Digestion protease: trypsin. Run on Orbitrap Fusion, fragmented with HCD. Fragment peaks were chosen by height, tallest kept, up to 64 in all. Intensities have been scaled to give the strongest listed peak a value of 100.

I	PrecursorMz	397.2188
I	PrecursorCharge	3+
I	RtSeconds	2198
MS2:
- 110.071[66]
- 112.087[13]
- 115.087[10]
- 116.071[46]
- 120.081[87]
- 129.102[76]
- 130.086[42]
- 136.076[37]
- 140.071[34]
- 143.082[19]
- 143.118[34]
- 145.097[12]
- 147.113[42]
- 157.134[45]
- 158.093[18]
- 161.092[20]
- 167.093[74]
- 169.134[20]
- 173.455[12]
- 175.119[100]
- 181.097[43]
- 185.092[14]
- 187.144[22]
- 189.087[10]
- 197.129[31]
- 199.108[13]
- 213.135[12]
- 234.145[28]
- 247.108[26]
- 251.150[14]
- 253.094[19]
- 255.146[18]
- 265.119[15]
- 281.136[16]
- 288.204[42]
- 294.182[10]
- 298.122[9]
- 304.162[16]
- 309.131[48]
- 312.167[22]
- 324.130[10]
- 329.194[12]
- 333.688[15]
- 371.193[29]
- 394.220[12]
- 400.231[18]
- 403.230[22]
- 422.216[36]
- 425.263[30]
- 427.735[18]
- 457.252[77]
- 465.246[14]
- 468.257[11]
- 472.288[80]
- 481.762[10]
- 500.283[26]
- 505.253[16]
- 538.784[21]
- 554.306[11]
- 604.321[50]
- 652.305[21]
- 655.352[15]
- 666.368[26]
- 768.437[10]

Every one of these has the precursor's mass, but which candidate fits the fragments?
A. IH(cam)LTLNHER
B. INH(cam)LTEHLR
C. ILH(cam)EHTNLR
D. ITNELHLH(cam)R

Option: B; peptide: INH(cam)LTEHLR. Number of matched b and y ions: 3 for A, 10 for B, 3 for C and 2 for D.

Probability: 0.90
Peak assignments: [(110.071, "imm H"), (112.087, "imm R-NH3"), (158.093, "y1-NH3"), (175.119, "y1"), (213.135, "y3(2+)"), (288.204, "y2"), (394.220, "a3"), (422.216, "b3"), (425.263, "y3"), (481.762, "y7(2+)"), (538.784, "y8(2+)"), (554.306, "y4"), (655.352, "y5"), (768.437, "y6")]